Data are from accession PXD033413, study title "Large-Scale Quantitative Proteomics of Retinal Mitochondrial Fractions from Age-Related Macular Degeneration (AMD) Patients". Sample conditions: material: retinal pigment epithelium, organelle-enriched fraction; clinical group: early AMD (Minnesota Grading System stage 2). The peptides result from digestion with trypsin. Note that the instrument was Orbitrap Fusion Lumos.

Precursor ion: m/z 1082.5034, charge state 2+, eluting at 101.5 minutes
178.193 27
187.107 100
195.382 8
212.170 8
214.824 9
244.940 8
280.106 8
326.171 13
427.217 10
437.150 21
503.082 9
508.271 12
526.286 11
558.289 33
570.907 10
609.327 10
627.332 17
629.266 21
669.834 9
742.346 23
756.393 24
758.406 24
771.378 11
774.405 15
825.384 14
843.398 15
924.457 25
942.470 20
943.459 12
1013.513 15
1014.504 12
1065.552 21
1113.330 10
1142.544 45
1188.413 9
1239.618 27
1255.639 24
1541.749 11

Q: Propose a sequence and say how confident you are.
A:
1) AYHEQLTVAEITNAC(cam)FEPA (0.99)

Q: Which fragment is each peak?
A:
187.107 y_2+
437.150 internal C(cam)FE
629.266 b_5+
669.834 b_12-H2O++
742.346 b_6+
771.378 b_14++
825.384 b_7-H2O+
843.398 b_7+
924.457 b_8-H2O+
942.470 b_8+
1013.513 b_9+
1142.544 b_10+
1255.639 b_11+
1541.749 b_14+

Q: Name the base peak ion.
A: The ion at m/z 187.107 is y_2+, corresponding to the last 2 residues (PA), charge 1+.

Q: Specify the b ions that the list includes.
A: b5, b6, b7, b8, b9, b10, b11 and b14.

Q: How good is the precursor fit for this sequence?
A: Calc. m/z 1082.5044, error -0.9 ppm.

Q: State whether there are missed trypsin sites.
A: None were missed.